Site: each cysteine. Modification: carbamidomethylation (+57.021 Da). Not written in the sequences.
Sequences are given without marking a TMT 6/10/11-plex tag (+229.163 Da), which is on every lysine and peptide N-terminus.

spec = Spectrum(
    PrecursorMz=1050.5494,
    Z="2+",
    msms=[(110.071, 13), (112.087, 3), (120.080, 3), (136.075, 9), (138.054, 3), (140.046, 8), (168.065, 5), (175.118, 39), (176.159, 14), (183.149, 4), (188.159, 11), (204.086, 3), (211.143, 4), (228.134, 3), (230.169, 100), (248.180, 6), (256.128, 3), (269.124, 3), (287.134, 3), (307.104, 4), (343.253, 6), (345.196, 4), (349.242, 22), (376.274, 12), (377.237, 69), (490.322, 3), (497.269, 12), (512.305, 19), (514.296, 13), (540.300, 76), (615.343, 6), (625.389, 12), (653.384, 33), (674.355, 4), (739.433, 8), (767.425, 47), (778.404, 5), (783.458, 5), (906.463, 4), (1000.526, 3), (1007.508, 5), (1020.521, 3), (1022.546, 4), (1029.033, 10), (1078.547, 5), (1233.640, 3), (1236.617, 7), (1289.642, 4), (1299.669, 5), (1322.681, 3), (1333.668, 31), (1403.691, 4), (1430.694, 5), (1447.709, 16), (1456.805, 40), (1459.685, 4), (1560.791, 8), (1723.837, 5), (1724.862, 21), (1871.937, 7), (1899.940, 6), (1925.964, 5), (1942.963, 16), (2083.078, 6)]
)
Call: FYINPGTATGAYTPLER
ID confidence: 99%
Next best: none close
Mods: only the fixed ones
Error: -2.3 ppm
Share of listed intensity explained: 72%
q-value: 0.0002
Taxon: Nematostella vectensis
Precursor neutral mass: 2099.084 Da
Order not fixed by the main ion series: G6-T7, G10-A11, P14-E16
Annotated peaks:
112.087  immonium R-NH3
120.080  immonium F
136.075  immonium Y
175.118  y(1)
183.149  internal-PL-CO
211.143  internal-PL
228.134  internal-IN
230.169  whole tag
256.128  internal-PGT
269.124  internal-NPG
287.134  y(2)-NH3
349.242  a(1)
377.237  b(1)
497.269  y(4)-NH3
512.305  a(2)
514.296  y(4)
540.300  b(2)
615.343  y(5)
625.389  a(3)
653.384  b(3)
739.433  a(4)
767.425  b(4)
778.404  y(6)
906.463  y(8)
1007.508  y(9)
1022.546  b(7)
1078.547  y(10)
1233.640  b(10)-H2O
1236.617  y(12)
1322.681  b(11)
1333.668  y(13)
1430.694  y(14)-NH3
1447.709  y(14)
1560.791  y(15)
1925.964  b(16)

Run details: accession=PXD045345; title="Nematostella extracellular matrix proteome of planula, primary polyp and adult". The origin of the sample is Nematostella vectensis. Conditions of this sample: material: decellularized mesoglea (extracellular matrix). Proteins were digested with trypsin. Spectra were acquired on Q Exactive.